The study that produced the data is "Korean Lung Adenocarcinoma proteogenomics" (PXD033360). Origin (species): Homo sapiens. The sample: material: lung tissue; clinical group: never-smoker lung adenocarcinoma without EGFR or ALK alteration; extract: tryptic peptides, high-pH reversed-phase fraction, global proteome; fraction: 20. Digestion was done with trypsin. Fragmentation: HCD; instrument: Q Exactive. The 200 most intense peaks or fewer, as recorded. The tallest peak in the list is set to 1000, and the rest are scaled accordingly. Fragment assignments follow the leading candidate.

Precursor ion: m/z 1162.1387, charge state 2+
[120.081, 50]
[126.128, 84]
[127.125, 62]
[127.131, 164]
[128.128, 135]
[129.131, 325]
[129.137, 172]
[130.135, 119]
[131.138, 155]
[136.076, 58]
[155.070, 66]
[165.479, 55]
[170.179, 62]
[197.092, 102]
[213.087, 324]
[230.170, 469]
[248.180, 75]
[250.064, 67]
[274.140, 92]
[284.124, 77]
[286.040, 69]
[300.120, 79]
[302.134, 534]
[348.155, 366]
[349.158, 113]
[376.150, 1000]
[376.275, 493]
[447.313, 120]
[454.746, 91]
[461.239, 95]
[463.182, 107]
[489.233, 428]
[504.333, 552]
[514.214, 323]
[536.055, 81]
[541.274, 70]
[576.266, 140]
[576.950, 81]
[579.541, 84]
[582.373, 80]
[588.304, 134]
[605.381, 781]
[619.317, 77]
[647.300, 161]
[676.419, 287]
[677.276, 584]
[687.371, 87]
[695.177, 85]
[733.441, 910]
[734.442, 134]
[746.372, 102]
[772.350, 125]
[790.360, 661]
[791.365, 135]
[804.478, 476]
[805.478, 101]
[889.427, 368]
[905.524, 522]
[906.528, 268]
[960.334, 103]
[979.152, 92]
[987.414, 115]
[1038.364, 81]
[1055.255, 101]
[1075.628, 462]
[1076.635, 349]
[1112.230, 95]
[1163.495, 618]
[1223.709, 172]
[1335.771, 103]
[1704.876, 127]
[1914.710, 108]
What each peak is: imm. F 120.081; reporter ion 126.128; reporter ion 127.125; reporter ion 127.131; reporter ion 128.128; reporter ion 129.131; reporter ion 129.137; reporter ion 130.135; reporter ion 131.138; imm. Y 136.076; b2-H2O 197.092; internal PD 213.087; tag ion 230.170; a3 274.140; b3-H2O 284.124; internal SPD 300.120; b3 302.134; internal PDY 376.150; y1 376.275; y2 447.313; internal SPDY 463.182; internal PDYL 489.233; y3 504.333; b5 514.214; internal PDYLV 588.304; y4 605.381; y5 676.419; b6 677.276; internal PDYLVV 687.371; y6 733.441; y6 isotope 734.442; b7-H2O 772.350; b7 790.360; b7 isotope 791.365; y7 804.478; y7 isotope 805.478; b8 889.427; y8 905.524; y8 isotope 906.528; y10 1075.628; y10 isotope 1076.635; y12 1335.771
Match: [+42.0106]-TASPDYLVVLFGITAGATGAK[+229.1629]
Estimated probability: 0.99
Modified residues: acetylation on the N-terminus and a TMT 6/10/11-plex tag on K21
Error: -2.0 ppm
Matched intensity: 78%
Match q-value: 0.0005
From protein: Epithelial splicing regulatory protein 1 (ESRP1, Q6NXG1)
Taxon: Homo sapiens
Residues the ladder does not order: T1-S3, P4-D5, L10-F11, G12-I13